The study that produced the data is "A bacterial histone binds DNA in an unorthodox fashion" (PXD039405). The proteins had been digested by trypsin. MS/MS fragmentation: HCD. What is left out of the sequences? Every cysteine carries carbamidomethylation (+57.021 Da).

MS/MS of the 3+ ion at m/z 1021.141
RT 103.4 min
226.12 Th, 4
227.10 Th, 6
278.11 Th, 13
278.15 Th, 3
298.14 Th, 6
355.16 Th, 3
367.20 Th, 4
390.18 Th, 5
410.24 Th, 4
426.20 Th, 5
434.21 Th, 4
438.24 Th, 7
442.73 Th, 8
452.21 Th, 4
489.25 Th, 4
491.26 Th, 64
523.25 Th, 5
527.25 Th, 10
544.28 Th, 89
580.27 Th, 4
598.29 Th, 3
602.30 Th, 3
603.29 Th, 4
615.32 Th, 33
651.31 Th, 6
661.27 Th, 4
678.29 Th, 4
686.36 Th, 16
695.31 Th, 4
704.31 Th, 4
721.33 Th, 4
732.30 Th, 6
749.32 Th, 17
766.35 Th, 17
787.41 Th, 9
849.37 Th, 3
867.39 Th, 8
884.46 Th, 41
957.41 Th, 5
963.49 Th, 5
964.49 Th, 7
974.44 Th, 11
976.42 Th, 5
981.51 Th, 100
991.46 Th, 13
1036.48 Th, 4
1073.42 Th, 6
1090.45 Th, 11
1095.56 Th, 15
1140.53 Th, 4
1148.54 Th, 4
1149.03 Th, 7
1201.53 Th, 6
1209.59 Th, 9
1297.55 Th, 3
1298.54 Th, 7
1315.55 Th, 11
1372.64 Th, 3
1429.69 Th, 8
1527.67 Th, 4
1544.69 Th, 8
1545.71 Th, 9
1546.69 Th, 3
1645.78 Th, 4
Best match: YNVGFNAPGAPEAGATN(deam)GYNNPPTAAPGNTR
Assignment confidence: 98%
Molecular formula: C132H193N39O46
Share of listed intensity explained: 80%
Protein match: Type IV fimbrial subunit (pilA, D3K481)
Residues: 85-115
Species: Bdellovibrio bacteriovorus
Observed mass: 3060.401 Da
Marked peaks:
226.12 Th, 4 = int. APG
227.10 Th, 6 = int. PE
278.11 Th, 13 = b2
278.15 Th, 3 = ?
298.14 Th, 6 = int. APE
355.16 Th, 3 = int. GAPE
367.20 Th, 4 = int. PPTA
390.18 Th, 5 = int. GFNA
410.24 Th, 4 = ?
426.20 Th, 5 = int. PEAGA
434.21 Th, 4 = b4
438.24 Th, 7 = int. PPTAA
442.73 Th, 8 = y9++
452.21 Th, 4 = int. PGAPE
489.25 Th, 4 = ?
491.26 Th, 64 = y10++
523.25 Th, 5 = int. PGAPEA
527.25 Th, 10 = y5-NH3
544.28 Th, 89 = y5
580.27 Th, 4 = ?
598.29 Th, 3 = y6-NH3
602.30 Th, 3 = ?
603.29 Th, 4 = ?
615.32 Th, 33 = y6
651.31 Th, 6 = ?
661.27 Th, 4 = ?
678.29 Th, 4 = b6-NH3
686.36 Th, 16 = y7
695.31 Th, 4 = b6
704.31 Th, 4 = ?
721.33 Th, 4 = ?
732.30 Th, 6 = ?
749.32 Th, 17 = b7-NH3
766.35 Th, 17 = b7
787.41 Th, 9 = y8
849.37 Th, 3 = ?
867.39 Th, 8 = ?
884.46 Th, 41 = y9
957.41 Th, 5 = ?
963.49 Th, 5 = y10-H2O
964.49 Th, 7 = y10-NH3
974.44 Th, 11 = b10-NH3
976.42 Th, 5 = ?
981.51 Th, 100 = y10
991.46 Th, 13 = b10
1036.48 Th, 4 = ?
1073.42 Th, 6 = ?
1090.45 Th, 11 = ?
1095.56 Th, 15 = y11
1140.53 Th, 4 = ?
1148.54 Th, 4 = y24++
1149.03 Th, 7 = y24++ isotope
1201.53 Th, 6 = ?
1209.59 Th, 9 = y12
1297.55 Th, 3 = ?
1298.54 Th, 7 = ?
1315.55 Th, 11 = ?
1372.64 Th, 3 = ?
1429.69 Th, 8 = y14
1527.67 Th, 4 = y15-NH3
1544.69 Th, 8 = y15
1545.71 Th, 9 = ?
1546.69 Th, 3 = ?
1645.78 Th, 4 = ?